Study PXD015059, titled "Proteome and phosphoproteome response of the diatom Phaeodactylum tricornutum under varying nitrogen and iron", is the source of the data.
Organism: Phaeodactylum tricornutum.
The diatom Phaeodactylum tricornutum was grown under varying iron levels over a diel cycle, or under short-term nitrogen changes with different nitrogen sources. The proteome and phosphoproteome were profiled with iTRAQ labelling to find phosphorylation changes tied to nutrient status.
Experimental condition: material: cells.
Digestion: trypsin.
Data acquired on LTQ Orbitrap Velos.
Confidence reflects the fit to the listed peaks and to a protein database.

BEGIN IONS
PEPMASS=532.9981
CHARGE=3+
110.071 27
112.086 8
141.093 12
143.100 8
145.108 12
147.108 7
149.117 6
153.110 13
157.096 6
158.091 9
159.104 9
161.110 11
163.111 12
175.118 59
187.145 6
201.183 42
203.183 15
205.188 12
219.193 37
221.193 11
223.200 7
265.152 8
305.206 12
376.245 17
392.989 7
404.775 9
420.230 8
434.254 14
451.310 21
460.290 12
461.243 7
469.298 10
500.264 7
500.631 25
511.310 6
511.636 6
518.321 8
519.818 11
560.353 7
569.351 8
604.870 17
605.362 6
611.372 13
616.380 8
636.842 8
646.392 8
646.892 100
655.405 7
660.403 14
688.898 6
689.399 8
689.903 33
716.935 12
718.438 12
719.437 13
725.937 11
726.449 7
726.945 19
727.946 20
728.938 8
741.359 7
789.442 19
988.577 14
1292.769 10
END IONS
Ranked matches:
  [iTRAQ8plex]-AK[iTRAQ8plex]ETVATIR [99%]
Formula: C56[13C]14H125N19[15N]2O20 | Cleavages seen: 8 of 8 | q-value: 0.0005 | Protein: TNase-like domain-containing protein (PHATRDRAFT_50440, B7GE46) | Residues: 719-727 | Organism: Phaeodactylum tricornutum | Observed mass: 1595.972 Da
Labelled peaks:
| m/z | ion |
|---|---|
| 112.086 | imm R-NH3 |
| 158.091 | y1-NH3 |
| 175.118 | y1 |
| 376.245 | b1 |
| 404.775 | b2 2+ |
| 460.290 | y4 |
| 469.298 | b3 2+ |
| 511.310 | b4-NH3 2+ |
| 519.818 | b4 2+ |
| 560.353 | b5-H2O 2+ |
| 569.351 | b5 2+ |
| 604.870 | b6 2+ |
| 611.372 | y8 2+ |
| 646.392 | b7-H2O 2+ |
| 646.892 | b7-NH3 2+ |
| 655.405 | b7 2+ |
| 660.403 | y6 |
| 789.442 | y7 |
| 1292.769 | b7-NH3 |